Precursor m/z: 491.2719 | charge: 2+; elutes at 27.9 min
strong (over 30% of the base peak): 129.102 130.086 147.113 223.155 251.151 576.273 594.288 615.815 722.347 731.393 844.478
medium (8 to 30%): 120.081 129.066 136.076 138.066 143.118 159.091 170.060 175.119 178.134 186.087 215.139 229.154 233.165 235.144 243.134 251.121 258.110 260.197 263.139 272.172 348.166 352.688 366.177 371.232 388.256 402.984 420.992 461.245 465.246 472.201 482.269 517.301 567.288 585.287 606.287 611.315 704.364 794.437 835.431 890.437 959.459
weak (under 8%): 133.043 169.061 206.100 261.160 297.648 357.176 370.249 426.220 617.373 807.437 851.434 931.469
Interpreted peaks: 147.113 (y1) | 260.197 (y2) | 388.256 (y3) | 517.301 (y4) | 731.393 (y6) | 844.478 (y7) | 251.151 (b2) | 366.177 (b3) | 465.246 (b4) | 594.288 (b5) | 297.648 (b5 2+) | 722.347 (b6) | 835.431 (b7) | 129.102 (y1-H2O) | 130.086 (y1-NH3) | 371.232 (y3-NH3) | 348.166 (b3-H2O) | 576.273 (b5-H2O) | 223.155 (a2) | 807.437 (a7) | 482.269 (precursor-H2O 2+) | 258.110 (EQ internal) | 357.176 (VEQ internal) | 472.201 (DVEQ internal)
Putative peptide: HLDVEQLK (prob. 99%)
Elemental formula: C43H72N12O14
Calculated monoisotopic mass: 980.5291 Da
Precursor error: +0.2 ppm
Share of listed intensity explained: 61%
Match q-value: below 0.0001
Protein: Uncharacterized protein (LOC127358080, A0A8C4EN34)
Location: 170-177
Organism: Dicentrarchus labrax
Measured neutral mass: 980.529 Da

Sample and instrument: The sample comes from Dicentrarchus labrax. The study characterises the serum proteome of European sea bass by shotgun proteomics and compares serum from fish vaccinated against red-spotted grouper nervous necrosis nodavirus (RGNNV) with serum from unvaccinated fish. Sample conditions: material: blood serum. Digestion protease: trypsin. Acquisition was done on Orbitrap Exploris 480.